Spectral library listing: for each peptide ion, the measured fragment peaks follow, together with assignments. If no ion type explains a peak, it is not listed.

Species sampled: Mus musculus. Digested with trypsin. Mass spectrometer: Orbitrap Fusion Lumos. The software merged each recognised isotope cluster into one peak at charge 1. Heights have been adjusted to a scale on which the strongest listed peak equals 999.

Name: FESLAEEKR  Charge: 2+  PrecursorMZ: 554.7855
- Ion at 120.081, int. 92 (imm F)
- Ion at 175.119, int. 29 (y1)
- Ion at 249.123, int. 189 (a2)
- Ion at 277.118, int. 182 (b2)
- Ion at 303.213, int. 53 (y2)
- Ion at 346.139, int. 36 (b3-H2O)
- Ion at 364.150, int. 69 (b3)
- Ion at 432.256, int. 26 (y3)
- Ion at 459.222, int. 18 (b4-H2O)
- Ion at 545.779, int. 65 (parent-H2O++)
- Ion at 561.298, int. 91 (y4)
- Ion at 632.335, int. 265 (y5)
- Ion at 745.420, int. 102 (y6)
- Ion at 814.440, int. 27 (y7-H2O)
- Ion at 832.450, int. 817 (y7)
- Ion at 943.482, int. 42 (y8-H2O)
- Ion at 961.492, int. 133 (y8)
- Ion at 1108.561, int. 999 (parent)
Probability: 99%

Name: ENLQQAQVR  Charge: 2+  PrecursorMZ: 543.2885
- Ion at 175.119, int. 173 (y1)
- Ion at 226.081, int. 169 (b2-H2O)
- Ion at 242.149, int. 65 (int(LQ))
- Ion at 244.092, int. 279 (b2)
- Ion at 274.186, int. 143 (y2)
- Ion at 329.184, int. 24 (a3)
- Ion at 339.165, int. 164 (b3-H2O)
- Ion at 357.175, int. 93 (b3)
- Ion at 402.245, int. 293 (y3)
- Ion at 413.233, int. 51 (y7-NH3++)
- Ion at 421.745, int. 104 (y7++)
- Ion at 467.223, int. 41 (b4-H2O)
- Ion at 473.283, int. 546 (y4)
- Ion at 584.315, int. 67 (y5-NH3)
- Ion at 595.281, int. 39 (b5-H2O)
- Ion at 601.341, int. 999 (y5)
- Ion at 666.315, int. 28 (b6-H2O)
- Ion at 712.376, int. 199 (y6-NH3)
- Ion at 729.399, int. 864 (y6)
- Ion at 842.480, int. 442 (y7)
Probability: 99%

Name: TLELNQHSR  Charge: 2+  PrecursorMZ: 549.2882
- Ion at 110.071, int. 16 (imm H)
- Ion at 175.118, int. 69 (y1)
- Ion at 187.144, int. 285 (a2)
- Ion at 215.139, int. 165 (b2)
- Ion at 262.150, int. 39 (y2)
- Ion at 344.181, int. 114 (b3)
- Ion at 377.701, int. 52 (y6++)
- Ion at 399.209, int. 47 (y3)
- Ion at 498.764, int. 73 (y8++)
- Ion at 527.271, int. 34 (y4)
- Ion at 540.284, int. 49 (parent-H2O++)
- Ion at 641.309, int. 127 (y5)
- Ion at 754.394, int. 227 (y6)
- Ion at 866.413, int. 13 (y7-NH3)
- Ion at 883.436, int. 641 (y7)
- Ion at 1097.565, int. 999 (parent)
Probability: 99%

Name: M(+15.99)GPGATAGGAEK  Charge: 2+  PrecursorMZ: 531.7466
- Ion at 129.102, int. 48 (y1-H2O)
- Ion at 141.065, int. 16 (b2-CH4SO)
- Ion at 147.113, int. 47 (y1)
- Ion at 177.069, int. 57 (a2)
- Ion at 205.064, int. 135 (b2)
- Ion at 258.144, int. 12 (y2-H2O)
- Ion at 276.155, int. 13 (y2)
- Ion at 302.117, int. 17 (b3)
- Ion at 331.143, int. 20 (a4)
- Ion at 359.137, int. 25 (b4)
- Ion at 366.176, int. 28 (b5-CH4SO)
- Ion at 420.712, int. 25 (y10-H2O++)
- Ion at 430.174, int. 45 (b5)
- Ion at 458.230, int. 34 (y11++)
- Ion at 461.234, int. 49 (y5)
- Ion at 633.319, int. 206 (y7)
- Ion at 704.356, int. 103 (y8)
- Ion at 761.377, int. 128 (y9)
- Ion at 840.420, int. 14 (y10-H2O)
- Ion at 858.429, int. 999 (y10)
- Ion at 915.452, int. 156 (y11)
- Ion at 916.375, int. 11 (b11)
Probability: 99%